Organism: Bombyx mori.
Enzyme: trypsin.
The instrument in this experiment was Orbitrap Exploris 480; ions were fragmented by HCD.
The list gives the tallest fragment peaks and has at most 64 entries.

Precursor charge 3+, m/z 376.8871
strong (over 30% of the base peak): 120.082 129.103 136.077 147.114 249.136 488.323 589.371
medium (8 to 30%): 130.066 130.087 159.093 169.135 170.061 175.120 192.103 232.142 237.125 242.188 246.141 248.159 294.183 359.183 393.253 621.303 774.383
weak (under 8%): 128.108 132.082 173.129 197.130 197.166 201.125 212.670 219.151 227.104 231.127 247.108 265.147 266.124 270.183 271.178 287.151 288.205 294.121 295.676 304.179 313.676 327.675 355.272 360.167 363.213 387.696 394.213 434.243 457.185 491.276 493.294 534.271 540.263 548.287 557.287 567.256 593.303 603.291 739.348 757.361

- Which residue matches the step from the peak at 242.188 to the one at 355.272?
  Observed difference: 113.084. Matching residue: leucine or isoleucine (L/I). Residue mass: 113.084.

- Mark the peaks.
  147.114 is y1 | 248.159 is y2 | 434.243 is y3 | 548.287 is y4 | 774.383 is y6 | 387.696 is y6^2+ | 242.188 is b2 | 355.272 is b3 | 129.103 is y1-H2O | 130.087 is y1-NH3 | 757.361 is y6-NH3 | 169.135 is b3-H2O^2+ | 159.093 is W immonium

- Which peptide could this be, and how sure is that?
  1. IKIPENWTK 99%

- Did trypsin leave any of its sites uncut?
  Yes: after K2 (1 in all).

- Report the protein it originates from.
  MOSC domain-containing protein (692954, A0A8R2RB64), residues 38 to 46.